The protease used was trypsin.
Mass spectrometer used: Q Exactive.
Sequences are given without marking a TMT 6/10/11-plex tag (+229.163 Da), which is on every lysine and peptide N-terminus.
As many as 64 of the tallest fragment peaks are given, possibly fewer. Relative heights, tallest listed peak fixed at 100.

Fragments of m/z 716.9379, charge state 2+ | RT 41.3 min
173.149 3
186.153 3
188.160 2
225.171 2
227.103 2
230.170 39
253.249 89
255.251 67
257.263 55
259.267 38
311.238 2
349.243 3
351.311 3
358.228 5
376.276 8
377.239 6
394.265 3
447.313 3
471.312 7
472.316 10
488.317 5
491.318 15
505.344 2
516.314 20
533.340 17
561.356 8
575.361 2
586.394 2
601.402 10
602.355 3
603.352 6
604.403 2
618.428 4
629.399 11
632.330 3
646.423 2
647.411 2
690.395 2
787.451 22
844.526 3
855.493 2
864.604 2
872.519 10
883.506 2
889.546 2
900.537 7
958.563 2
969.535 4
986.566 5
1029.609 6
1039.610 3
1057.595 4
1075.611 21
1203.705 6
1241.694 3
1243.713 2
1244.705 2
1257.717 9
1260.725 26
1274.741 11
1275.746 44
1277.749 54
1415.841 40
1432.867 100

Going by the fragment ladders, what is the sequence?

Precursor m/z 716.9379 at 2+ works out to 1431.861 Da neutral mass.

Take water plus a proton (19.018) as the start and read the y series from the C-terminus:
y1 376.276: +357.258 = K(+229.16)
y2 447.313: +71.037 = A
y3 561.356: +114.043 = N
y4 690.395: +129.039 = E
y5 787.451: +97.056 = P
y6 900.537: +113.086 = L/I
From the last y ion to the whole peptide (MH+): 532.33 = a mass that would fit F + R, after taking off the terminal +229.16

Stepping through the b ions from the N-terminus, beginning from a proton (1.007):
b1 377.239: +376.232 = F with the terminal +229.16
b2 533.340: +156.101 = R
b3 646.423: +113.083 = L/I
b5 872.519: +226.096 = a mass that would fit E + P
b6 986.566: +114.047 = N
b7 1057.595: +71.029 = A
MH+ less water exceeds the last b ion by 357.26, corresponding to K(+229.16)

The matching peptide is FRLPENAK; 1431.860 Da is its calculated mass. The ladders do not distinguish L from I.

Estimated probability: 99%
Fragment ions: 230.170 whole tag, 349.243 a1, 376.276 y1, 377.239 b1, 447.313 y2, 505.344 a2, 516.314 b2-NH3, 533.340 b2, 561.356 y3, 618.428 a3, 629.399 b3-NH3, 646.423 b3, 690.395 y4, 787.451 y5, 844.526 a5, 855.493 b5-NH3, 872.519 b5, 883.506 y6-NH3, 900.537 y6, 958.563 a6, 969.535 b6-NH3, 986.566 b6, 1029.609 a7, 1039.610 y7-NH3, 1057.595 b7, 1432.867 precursor